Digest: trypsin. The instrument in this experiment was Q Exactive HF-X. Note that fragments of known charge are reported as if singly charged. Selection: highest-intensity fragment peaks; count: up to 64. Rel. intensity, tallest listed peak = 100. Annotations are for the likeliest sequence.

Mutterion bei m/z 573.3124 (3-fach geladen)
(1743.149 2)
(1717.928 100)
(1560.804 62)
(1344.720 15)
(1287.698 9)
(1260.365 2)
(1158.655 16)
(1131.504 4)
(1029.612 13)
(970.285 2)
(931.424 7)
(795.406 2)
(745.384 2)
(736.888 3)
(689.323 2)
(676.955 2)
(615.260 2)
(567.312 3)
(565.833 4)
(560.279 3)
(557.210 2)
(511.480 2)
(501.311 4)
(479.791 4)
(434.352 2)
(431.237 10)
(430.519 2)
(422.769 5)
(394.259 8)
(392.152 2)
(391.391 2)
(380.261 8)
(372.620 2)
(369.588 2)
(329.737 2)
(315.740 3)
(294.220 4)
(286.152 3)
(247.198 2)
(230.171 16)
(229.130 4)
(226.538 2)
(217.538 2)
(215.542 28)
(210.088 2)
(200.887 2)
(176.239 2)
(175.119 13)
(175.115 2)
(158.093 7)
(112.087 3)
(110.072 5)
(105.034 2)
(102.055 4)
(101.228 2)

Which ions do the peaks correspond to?
imm. E 102.055, imm. R-NH3 112.087, y1-NH3 158.093, y1 175.119, y2-NH3 229.130, tag ion 230.171, y3-NH3 286.152, b1++ 294.220, b2++ 329.737, b3++ 394.259, b4++ 422.769, y5 431.237, b6++ 479.791, y6 560.279, prec-H2O+++ 567.312, y7 689.323, b12++ 736.888, y11 931.424, b7 1029.612, y13 1131.504, b8 1158.655, b9 1287.698, b10 1344.720, prec 1717.928

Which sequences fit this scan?
[+229.1629]-K[+229.1629]AEGGGAEEGAGAR 99%

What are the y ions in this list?
y1, y5, y6, y7, y11 and y13.